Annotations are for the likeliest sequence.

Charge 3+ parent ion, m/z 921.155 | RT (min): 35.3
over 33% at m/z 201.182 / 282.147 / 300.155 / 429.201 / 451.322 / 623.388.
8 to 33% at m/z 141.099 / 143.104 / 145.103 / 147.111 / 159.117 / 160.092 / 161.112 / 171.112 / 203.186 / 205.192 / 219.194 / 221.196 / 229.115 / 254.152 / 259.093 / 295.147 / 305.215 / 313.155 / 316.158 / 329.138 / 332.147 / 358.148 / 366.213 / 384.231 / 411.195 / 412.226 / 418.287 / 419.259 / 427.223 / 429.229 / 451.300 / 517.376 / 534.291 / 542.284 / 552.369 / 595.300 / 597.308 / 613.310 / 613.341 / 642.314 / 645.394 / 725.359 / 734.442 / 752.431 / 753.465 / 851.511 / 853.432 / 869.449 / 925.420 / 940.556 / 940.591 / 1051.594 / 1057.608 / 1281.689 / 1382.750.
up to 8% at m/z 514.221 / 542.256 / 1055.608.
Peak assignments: b3-H2O (282.15); b3 (300.16); cleaved tag (305.22); internal TET (332.15); b4-H2O (411.20); b4 (429.20); y1 (451.32); b5 (542.28); y2 (552.37); b6-H2O (595.30); b6 (613.31); internal PTNVTE (642.31); y4-H2O (734.44); y4 (752.43); y5 (851.51); b8 (869.45); y7 (1051.59); y9 (1281.69); y10 (1382.75)
Rank 1: [+42.0106]-ASVEIAQQVPTNVTETEAVEATK[+304.2054], 99%
Modifications: acetylation on the N-terminus and an iTRAQ 8-plex tag on K23
Molecular formula: C111[13C]7H197N30[15N]O44
Calculated monoisotopic mass: 2760.4336 Da
Share of listed intensity explained: 41%

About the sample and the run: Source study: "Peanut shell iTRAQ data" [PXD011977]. The sample material stems from Arachis hypogaea. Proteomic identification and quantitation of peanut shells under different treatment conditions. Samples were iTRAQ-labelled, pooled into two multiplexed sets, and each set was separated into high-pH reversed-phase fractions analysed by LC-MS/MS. Recorded for this sample: run type: fraction series; material: shell; extract: high-pH reversed-phase peptide fraction; itraq channels: mixed treatment conditions. The digest was prepared with trypsin. Acquisition was done on TripleTOF 5600.